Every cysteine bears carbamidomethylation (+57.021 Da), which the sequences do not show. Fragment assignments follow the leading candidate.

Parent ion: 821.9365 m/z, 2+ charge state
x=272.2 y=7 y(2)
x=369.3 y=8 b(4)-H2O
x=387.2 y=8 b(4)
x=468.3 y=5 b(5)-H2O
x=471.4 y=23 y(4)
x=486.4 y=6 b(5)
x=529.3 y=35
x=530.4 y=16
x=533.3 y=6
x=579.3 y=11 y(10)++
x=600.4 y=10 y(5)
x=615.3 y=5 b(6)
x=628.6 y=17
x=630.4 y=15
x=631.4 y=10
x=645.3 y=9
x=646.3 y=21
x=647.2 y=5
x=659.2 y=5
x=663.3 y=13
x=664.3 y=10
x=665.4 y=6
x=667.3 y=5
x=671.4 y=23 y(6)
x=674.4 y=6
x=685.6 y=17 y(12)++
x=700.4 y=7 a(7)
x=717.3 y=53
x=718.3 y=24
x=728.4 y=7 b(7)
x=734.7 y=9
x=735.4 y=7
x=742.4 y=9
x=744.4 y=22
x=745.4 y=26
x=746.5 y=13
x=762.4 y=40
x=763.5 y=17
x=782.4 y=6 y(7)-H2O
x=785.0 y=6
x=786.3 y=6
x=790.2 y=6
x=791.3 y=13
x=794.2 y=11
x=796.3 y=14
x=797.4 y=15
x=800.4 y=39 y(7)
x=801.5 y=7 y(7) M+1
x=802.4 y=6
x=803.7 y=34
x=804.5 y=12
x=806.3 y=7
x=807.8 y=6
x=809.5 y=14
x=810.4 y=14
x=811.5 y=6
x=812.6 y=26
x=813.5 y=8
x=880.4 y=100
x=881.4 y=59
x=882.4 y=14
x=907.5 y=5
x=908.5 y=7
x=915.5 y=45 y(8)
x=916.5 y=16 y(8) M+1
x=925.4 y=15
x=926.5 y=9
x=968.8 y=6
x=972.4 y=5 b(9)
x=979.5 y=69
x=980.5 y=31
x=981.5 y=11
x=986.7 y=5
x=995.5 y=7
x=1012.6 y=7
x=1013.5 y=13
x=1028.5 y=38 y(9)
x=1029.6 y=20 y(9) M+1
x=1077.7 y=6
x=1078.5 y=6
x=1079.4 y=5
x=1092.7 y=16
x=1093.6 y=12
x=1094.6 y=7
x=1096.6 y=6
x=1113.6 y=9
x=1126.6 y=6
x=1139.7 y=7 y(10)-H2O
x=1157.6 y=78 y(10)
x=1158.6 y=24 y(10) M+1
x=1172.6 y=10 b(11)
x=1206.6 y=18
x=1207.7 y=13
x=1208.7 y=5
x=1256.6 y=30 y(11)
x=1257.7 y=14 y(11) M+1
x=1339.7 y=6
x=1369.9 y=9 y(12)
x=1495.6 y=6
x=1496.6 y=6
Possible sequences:
1. SSVLVELDEAEAKPR | 99%
Calculated monoisotopic mass: 1641.8574 Da; Precursor mass error: +0.7 ppm; Intensity explained: 31%; Backbone bonds with an ion: 10 of 14; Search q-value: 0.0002; Precursor neutral mass: 1641.858 Da

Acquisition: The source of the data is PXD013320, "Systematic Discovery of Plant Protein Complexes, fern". Sample species: Ceratopteris richardii. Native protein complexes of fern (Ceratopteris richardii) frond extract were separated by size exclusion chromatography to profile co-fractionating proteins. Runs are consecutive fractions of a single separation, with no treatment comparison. Sample details: run type: fraction series; material: frond extract; extract: native extract, size exclusion chromatography. The digest was prepared with trypsin. The mass spectrometer used for acquisition was Orbitrap Fusion. The fragment scans are low resolution (about ±0.5 m/z).